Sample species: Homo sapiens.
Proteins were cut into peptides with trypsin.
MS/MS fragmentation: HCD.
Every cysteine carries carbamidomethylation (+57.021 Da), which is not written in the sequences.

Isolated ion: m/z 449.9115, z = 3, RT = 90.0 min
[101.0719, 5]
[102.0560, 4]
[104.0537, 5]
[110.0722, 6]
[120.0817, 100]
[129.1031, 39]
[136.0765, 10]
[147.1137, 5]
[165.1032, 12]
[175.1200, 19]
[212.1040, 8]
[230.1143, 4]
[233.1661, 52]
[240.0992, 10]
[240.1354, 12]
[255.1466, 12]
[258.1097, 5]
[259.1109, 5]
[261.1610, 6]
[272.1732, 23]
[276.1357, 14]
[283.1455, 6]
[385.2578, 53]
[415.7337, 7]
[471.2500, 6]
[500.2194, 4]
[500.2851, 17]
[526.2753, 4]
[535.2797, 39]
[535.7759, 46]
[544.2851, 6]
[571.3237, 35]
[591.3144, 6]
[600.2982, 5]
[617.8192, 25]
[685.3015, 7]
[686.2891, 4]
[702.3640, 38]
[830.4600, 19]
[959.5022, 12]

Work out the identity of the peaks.
y1 175.1200; y2 272.1732; y3 385.2578; y4 500.2851; y5 571.3237; y6 702.3640; y7 830.4600; y7²⁺ 415.7337; y8 959.5022; y9²⁺ 544.2851; y10²⁺ 617.8192; b2 261.1610; y2-NH3 255.1466; y8-H2O²⁺ 471.2500; y9-H2O²⁺ 535.2797; y9-NH3²⁺ 535.7759; a2 233.1661; QE-CO internal 230.1143; QE-H2O internal 240.0992; QE internal 258.1097; FQ internal 276.1357; imm(Q) 101.0719; imm(E) 102.0560; imm(M) 104.0537; imm(F) 120.0817

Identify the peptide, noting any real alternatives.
{"LFQEKMADLPR": "very high, 99%"}

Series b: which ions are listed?
b2.

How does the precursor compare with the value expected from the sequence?
The calculated m/z equals 449.9078; accordingly, the error equals +8.2 ppm.

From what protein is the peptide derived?
Sulfotransferase 2A1 (SULT2A1, Q06520), residues 269 to 279.

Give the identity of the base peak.
Ion imm(F) is the peak at m/z 120.0817: the immonium ion of phenylalanine.